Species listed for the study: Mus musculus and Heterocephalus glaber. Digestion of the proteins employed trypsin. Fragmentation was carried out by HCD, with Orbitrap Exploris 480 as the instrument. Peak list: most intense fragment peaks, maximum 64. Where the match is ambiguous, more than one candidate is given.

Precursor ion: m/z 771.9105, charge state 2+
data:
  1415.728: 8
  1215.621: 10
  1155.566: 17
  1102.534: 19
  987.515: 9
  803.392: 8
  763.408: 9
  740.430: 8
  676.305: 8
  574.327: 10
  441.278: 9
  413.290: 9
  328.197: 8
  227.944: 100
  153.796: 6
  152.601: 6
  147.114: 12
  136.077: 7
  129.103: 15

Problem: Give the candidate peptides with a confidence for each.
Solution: KGAAIDALNDGELQK
Estimated confidence: very strong, 99%

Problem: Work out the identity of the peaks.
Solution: 147.114: y1, 574.327: y5, 803.392: y7, 987.515: y9, 1102.534: y10, 1215.621: y11, 328.197: b4, 441.278: b5, 740.430: b8, 1155.566: b12, 129.103: y1-H2O, 413.290: a5, 763.408: prec-NH3 2+

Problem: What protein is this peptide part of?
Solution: Hsc70-interacting protein (ST13, A0A0P6JH57, Heterocephalus glaber), residues 118 to 132; it is shared, with other genes numbering 1.

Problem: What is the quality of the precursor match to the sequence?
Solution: The mass error is +1.0 ppm, as the calculated m/z is 771.9097.